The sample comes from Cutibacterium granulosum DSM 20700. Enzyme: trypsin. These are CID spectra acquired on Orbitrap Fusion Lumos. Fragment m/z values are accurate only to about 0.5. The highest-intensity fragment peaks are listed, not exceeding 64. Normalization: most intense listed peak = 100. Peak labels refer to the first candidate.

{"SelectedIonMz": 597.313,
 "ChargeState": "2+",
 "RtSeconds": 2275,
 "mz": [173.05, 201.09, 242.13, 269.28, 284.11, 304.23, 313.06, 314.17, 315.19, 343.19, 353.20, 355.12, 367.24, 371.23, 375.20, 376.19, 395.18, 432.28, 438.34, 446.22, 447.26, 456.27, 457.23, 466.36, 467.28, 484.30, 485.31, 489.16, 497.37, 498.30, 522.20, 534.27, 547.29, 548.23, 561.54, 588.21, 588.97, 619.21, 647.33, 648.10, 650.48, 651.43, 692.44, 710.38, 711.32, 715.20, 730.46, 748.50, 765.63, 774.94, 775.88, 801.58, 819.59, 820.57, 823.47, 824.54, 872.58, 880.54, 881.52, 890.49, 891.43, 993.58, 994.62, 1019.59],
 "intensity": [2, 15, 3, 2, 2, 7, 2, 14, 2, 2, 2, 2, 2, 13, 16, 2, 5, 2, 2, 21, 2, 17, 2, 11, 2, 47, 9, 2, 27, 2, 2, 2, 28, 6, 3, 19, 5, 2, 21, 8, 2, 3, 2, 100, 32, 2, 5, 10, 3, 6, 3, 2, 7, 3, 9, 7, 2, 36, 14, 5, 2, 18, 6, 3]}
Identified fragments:
- 201.09: b2
- 304.23: y2
- 314.17: b3
- 353.20: b4-H2O
- 371.23: b4
- 375.20: y3
- 376.19: y3 iso1
- 446.22: y4
- 447.26: y4 iso1
- 456.27: a5
- 466.36: b5-H2O
- 484.30: b5
- 485.31: b5 iso1
- 497.37: y9++
- 547.29: y5
- 548.23: y5 iso1
- 588.21: precursor-H2O++
- 647.33: b6
- 710.38: y6
- 711.32: y6 iso1
- 730.46: b7-H2O
- 748.50: b7
- 801.58: b8-H2O
- 819.59: b8
- 820.57: b8 iso1
- 823.47: y7
- 880.54: y8
- 881.52: y8 iso1
- 890.49: b9
- 891.43: b9 iso1
- 993.58: y9
- 994.62: y9 iso1
- 1019.59: b10
Proposed sequence: AELGIYTAAER, confident
Chemical formula: C52H84N14O18
Calculated monoisotopic mass: 1192.6088 Da
Matched intensity: 86%
Bonds covered: 9 of 10
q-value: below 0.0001
Protein: Vitamin B12-dependent ribonucleotide reductase (H641_01046, U1FF72)
Residues: 836-846
Observed mass: 1192.611 Da
Residues the ladder does not order: A1-E2